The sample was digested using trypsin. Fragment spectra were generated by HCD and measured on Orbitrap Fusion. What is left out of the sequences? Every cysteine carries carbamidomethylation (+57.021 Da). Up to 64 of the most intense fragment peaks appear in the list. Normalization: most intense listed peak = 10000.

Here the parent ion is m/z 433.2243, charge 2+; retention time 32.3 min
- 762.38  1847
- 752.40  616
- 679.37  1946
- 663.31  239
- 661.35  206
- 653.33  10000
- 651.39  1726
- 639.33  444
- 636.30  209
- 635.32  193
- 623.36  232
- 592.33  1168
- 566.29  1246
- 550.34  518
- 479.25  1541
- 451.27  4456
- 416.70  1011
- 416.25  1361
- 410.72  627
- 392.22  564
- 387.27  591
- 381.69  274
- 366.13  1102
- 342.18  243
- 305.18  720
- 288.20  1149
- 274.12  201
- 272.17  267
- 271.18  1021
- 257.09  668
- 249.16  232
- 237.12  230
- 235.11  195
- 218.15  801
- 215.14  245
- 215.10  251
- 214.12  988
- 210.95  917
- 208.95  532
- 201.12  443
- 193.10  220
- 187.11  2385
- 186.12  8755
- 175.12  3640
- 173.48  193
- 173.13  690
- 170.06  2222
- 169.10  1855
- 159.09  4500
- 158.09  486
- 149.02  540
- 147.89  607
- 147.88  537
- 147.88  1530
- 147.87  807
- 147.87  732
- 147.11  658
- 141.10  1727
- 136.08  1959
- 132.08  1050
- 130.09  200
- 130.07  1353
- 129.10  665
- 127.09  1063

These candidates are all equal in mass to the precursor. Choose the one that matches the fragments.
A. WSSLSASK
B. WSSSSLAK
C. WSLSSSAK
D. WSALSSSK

The answer is C, WSLSSSAK. b and y ions matched in the spectrum: 6 for A, 5 for B, 8 for C and 4 for D.

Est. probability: 99%
Fragment matches: 129.10 is y1-H2O; 130.09 is y1-NH3; 147.11 is y1; 159.09 is imm(W); 201.12 is y2-NH3; 218.15 is y2; 274.12 is b2; 305.18 is y3; 392.22 is y4; 479.25 is y5; 592.33 is y6; 661.35 is y7-H2O; 679.37 is y7
Probably mixed in: NVSDYIR, 2+, precursor 433.72. Ions: 175.12 is y1; 214.12 is b2; 288.20 is y2; 451.27 is y3; 566.29 is y4; 653.33 is y5; 752.40 is y6